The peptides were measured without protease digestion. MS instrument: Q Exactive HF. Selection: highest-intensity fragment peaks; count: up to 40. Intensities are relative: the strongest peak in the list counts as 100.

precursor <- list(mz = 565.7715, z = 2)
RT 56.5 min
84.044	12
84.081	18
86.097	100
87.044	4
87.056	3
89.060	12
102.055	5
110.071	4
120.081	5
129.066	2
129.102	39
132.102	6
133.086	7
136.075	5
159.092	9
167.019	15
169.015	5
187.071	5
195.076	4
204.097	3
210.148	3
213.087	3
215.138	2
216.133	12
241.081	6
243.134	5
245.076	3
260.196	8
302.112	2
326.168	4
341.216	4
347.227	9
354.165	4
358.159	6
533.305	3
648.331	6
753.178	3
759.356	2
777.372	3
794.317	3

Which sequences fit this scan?
* [-17.0265]-QEIEDWSKL (confidence 0.99)

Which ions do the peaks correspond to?
  86.097 immonium L/I
  84.081 immonium K-NH3
  216.133 internal-SK
  84.044 a1
  159.092 immonium W
  347.227 y3
  260.196 y2
  132.102 y1
  241.081 b2
  358.159 internal-IED
  648.331 y5
  102.055 immonium E
  243.134 internal-EI
  354.165 b3
  326.168 a3
  533.305 y4
  777.372 y6
  213.087 a2
  245.076 internal-ED
  215.138 internal-EI-CO
  759.356 y6-H2O
  302.112 internal-DW